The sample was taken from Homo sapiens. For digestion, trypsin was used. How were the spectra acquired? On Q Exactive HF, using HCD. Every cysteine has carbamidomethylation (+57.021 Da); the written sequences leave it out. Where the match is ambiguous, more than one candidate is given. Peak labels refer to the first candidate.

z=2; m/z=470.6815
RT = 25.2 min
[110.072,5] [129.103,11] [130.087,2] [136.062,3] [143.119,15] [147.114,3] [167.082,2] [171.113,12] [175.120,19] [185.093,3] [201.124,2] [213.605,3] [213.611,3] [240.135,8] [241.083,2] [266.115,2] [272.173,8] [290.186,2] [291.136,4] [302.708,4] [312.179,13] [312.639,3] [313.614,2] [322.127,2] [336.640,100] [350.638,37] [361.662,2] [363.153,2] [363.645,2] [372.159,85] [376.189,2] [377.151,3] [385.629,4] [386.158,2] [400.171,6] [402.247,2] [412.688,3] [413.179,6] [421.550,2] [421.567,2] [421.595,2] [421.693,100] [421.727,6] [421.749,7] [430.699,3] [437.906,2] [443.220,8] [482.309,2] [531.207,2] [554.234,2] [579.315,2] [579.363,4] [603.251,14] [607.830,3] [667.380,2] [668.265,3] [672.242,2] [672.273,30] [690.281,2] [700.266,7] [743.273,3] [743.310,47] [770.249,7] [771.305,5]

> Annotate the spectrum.
175.120: y1 +R | 312.179: y2 +H | 443.220: y3 +M | 603.251: y4 +C | 770.249: y5 +S[+79.9663] | 385.629: y5^2+ | 171.113: b2 +VA | 672.273: y5-H3PO4 | 336.640: y5-H3PO4^2+ | 743.310: y6-H3PO4 | 372.159: y6-H3PO4^2+ | 240.135: b3-H3PO4 | 531.207: b5-H3PO4 | 668.265: b6-H3PO4 | 143.119: a2 | 421.693: parent-H3PO4^2+ | 110.072: Imm-H

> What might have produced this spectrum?
1. VAS[+79.9663]CMHR [0.99]

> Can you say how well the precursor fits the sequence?
m/z (calc) = 470.6801; error = +3.0 ppm.

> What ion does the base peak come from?
m/z 336.640 = y5-H3PO4^2+; the last 5 residues (SCMHR), charge 2+ after loss of phosphoric acid.

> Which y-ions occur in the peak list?
y1, y2, y3, y4 and y5.